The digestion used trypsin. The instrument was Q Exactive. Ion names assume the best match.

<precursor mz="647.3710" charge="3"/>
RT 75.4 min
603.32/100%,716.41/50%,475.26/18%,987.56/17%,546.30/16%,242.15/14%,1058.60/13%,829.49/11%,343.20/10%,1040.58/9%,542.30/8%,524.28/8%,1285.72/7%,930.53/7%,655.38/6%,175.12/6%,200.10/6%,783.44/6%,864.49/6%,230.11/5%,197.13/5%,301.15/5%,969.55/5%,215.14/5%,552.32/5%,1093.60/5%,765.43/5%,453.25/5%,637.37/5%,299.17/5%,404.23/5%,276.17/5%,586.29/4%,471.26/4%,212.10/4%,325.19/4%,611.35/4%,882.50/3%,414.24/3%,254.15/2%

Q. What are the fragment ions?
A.
- 603.32: y6
- 716.41: y7
- 475.26: y4
- 987.56: y10
- 546.30: y5
- 242.15: b3
- 1058.60: y11
- 829.49: y8
- 343.20: b4
- 1040.58: y11-H2O
- 542.30: b7
- 524.28: b7-H2O
- 1285.72: y14
- 930.53: y9
- 655.38: b8
- 175.12: y1
- 200.10: internal-AQ
- 783.44: b10
- 864.49: b11-H2O
- 230.11: internal-QT
- 197.13: internal-LT-H2O
- 301.15: internal-AQT
- 969.55: y10-H2O
- 215.14: internal-LT
- 1093.60: b14-H2O
- 765.43: b10-H2O
- 453.25: b6-H2O
- 637.37: b8-H2O
- 299.17: internal-GAVA
- 404.23: y3
- 276.17: y2
- 586.29: y6-NH3
- 471.26: b6
- 212.10: internal-QT-H2O
- 325.19: b4-H2O
- 882.50: b11

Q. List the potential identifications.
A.
1. GALTGAAIGAVAGTLLGAAQTR (99%)

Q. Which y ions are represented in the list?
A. y1, y2, y3, y4, y5, y6, y7, y8, y9, y10, y11 and y14.